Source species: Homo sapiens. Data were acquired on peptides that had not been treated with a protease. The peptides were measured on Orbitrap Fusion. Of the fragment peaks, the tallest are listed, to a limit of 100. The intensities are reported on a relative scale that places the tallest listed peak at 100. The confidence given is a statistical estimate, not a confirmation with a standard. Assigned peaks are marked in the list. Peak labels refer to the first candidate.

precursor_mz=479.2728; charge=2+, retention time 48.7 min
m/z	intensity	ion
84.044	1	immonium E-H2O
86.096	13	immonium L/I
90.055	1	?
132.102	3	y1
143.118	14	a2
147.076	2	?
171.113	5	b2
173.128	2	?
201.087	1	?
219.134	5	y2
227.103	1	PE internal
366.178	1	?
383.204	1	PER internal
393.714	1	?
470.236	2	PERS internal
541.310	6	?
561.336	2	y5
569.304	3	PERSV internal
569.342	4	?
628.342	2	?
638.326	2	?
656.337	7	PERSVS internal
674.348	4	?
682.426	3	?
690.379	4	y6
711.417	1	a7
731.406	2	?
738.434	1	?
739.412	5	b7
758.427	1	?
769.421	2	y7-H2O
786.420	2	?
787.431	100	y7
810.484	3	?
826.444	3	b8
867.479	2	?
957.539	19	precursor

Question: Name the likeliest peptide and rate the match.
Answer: GLPERSVSL [99%]

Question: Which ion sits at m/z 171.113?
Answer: m/z 171.113: b2, the first 2 residues (GL), charge 1+.